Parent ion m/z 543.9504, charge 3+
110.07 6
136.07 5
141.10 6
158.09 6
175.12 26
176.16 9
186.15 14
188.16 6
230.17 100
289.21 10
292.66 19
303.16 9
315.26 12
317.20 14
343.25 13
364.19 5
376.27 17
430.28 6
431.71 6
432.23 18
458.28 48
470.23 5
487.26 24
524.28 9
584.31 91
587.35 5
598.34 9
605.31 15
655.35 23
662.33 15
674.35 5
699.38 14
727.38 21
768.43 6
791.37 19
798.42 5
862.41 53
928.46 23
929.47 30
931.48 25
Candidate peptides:
1) [TMT6plex]-LDM[Oxidation]GEALAPPSQR (high)
Mods: a TMT 6/10/11-plex tag on the N-terminus and oxidation on M3
Chemical formula: C66[13C]4H117N18[15N]O23S
Monoisotopic mass: 1628.8395 Da
Precursor mass error: -6.2 ppm
Explained intensity: 69%
Cleavages seen: 10 of 12
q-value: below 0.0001
Stretches of unproven order: P10-Q12
Annotated peaks: 230.17 whole tag, 584.31 y_5, 862.41 b_6, 458.28 b_2, 175.12 y_1, 487.26 y_4, 655.35 y_6, 727.38 b_5-CH4SO, 791.37 b_5, 292.66 y_5++, 605.31 b_3, 662.33 b_4, 343.25 b_1, 315.26 a_1, 598.34 b_4-CH4SO, 430.28 a_2, 768.43 y_7, 158.09 y_1-NH3, 470.23 y_4-NH3, 798.42 b_6-CH4SO

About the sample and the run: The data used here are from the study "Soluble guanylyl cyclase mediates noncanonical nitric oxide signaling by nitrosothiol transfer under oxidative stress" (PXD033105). Species in the dataset: Mus musculus and Rattus norvegicus. Protein digestion was performed with trypsin. Which instrument? Q Exactive HF.